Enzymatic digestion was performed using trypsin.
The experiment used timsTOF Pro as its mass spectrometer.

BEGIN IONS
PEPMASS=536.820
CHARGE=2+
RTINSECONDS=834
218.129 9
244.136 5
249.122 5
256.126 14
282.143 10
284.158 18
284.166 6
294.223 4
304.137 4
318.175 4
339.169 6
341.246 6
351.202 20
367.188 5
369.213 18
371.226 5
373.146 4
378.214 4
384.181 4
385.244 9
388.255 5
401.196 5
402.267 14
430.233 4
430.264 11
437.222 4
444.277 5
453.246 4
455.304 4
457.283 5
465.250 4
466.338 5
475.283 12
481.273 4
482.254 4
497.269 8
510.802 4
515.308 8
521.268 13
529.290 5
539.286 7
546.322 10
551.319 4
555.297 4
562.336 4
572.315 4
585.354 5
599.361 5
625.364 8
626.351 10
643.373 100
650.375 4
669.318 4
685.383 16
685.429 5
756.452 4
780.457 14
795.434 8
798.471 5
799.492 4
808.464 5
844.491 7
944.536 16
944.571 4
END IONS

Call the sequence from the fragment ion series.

Precursor m/z = 536.820, charge = 2+, neutral mass = 1071.625 Da.

y ladder (C-terminus first), start = water + proton (19.018):
y? 388.255: +369.237 = an unread stretch
y? 475.283: +87.028 = S
y? 546.322: +71.039 = A
y? 643.373: +97.051 = P
y? 756.452: +113.079 = L/I
y? 944.536: +188.084 = a gap that fits S + T (order open)
Delta mass, final y ion to intact peptide (MH+): 128.10 = K

The b ladder begins at 1.007 (a proton) and is read from the N-terminus:
b? 430.264: +429.257 = an unread stretch
b? 685.383: +255.119 = an unread stretch
b? 798.471: +113.088 = L/I
Difference between MH+ less water and the last b ion: 256.15 = a gap that fits K + Q (order open)

Reading, N- to C-terminus: K[188.084]LPASL[256.15] (unresolved stretches are given as masses). L stands for leucine or isoleucine, which have the same mass.

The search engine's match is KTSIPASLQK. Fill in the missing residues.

188.084: TS, 188.080 by calculation
256.15: QK, 256.154 by calculation
Whole peptide: calculated 1071.629 Da, measured 1071.625.

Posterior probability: 99%
What each peak is:
643.373  y(6)
369.213  int(SIPA)
685.383  b(7)
944.536  y(9)
402.267  a(4)
780.457  b(8)-H2O
256.126  int(PAS)
475.283  y(4)
430.264  b(4)
626.351  y(6)-NH3
546.322  y(5)
497.269  int(PASLQ)
625.364  y(6)-H2O
529.290  y(5)-NH3
388.255  y(3)
371.226  y(3)-NH3
798.471  b(8)
756.452  y(7)